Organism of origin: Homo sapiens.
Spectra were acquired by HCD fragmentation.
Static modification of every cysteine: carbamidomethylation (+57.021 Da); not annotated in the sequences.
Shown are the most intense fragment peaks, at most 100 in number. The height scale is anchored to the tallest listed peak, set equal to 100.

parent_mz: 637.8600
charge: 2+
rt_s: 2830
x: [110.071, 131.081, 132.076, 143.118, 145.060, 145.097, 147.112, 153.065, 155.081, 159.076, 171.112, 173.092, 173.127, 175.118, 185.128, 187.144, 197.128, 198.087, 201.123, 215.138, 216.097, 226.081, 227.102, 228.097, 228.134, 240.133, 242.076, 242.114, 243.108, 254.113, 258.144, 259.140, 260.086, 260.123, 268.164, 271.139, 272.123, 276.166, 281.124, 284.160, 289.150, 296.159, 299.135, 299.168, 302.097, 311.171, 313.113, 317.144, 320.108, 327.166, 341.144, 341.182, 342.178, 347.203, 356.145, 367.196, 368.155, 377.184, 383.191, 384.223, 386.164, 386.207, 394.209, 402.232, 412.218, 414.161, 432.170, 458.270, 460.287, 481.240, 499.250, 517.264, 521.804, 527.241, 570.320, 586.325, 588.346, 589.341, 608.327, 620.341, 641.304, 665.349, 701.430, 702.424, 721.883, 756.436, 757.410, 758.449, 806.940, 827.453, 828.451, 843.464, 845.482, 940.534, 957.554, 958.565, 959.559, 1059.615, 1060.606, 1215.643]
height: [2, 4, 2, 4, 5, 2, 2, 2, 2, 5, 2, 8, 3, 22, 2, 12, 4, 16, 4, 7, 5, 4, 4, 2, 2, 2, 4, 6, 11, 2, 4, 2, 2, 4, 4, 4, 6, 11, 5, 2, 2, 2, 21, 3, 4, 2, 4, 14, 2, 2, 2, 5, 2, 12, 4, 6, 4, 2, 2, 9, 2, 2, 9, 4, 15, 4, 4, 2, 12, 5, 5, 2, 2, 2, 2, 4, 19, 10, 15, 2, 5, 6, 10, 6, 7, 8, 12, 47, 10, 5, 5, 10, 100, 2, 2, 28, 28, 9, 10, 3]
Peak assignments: 175.118 = y1 +R | 276.166 = y2 +T | 347.203 = y3 +A | 460.287 = y4 +L | 588.346 = y5 +Q | 701.430 = y6 +I | 758.449 = y7 +G | 845.482 = y8 +S | 958.565 = y9 +L | 1059.615 = y10 +T | 145.060 = b2 +GS | 216.097 = b3 +A | 317.144 = b4 +T | 517.264 = b6 +LS | 259.140 = y2-NH3 | 828.451 = y8-NH3 | 198.087 = b3-H2O | 299.135 = b4-H2O | 412.218 = b5-H2O | 499.250 = b6-H2O | 289.150 = a4 | 131.081 = int. SA-CO | 143.118 = int. GI-CO | 145.097 = int. AT-CO | 155.081 = int. AT-H2O | 159.076 = int. SA | 171.112 = int. GI | 173.092 = int. AT | 173.127 = int. LS-CO | 185.128 = int. LA | 187.144 = int. TL-CO | 197.128 = int. TL-H2O | 201.123 = int. LS | 215.138 = int. TL | 240.133 = int. LSG-H2O | 242.114 = int. SAT-H2O | 258.144 = int. LSG | 260.123 = int. SAT | 299.168 = int. GIQ
Match: GSATLSGIQLATR
ID confidence: 0.90
Calculated monoisotopic mass: 1273.6990 Da
Mass error: +5.0 ppm
Matched intensity: 60%
Bond coverage: 11 of 12
Protein match: Early estrogen-induced gene 1 protein (EEIG1, Q5T9C2)
Position in protein: 358-370
Protein's organism: Homo sapiens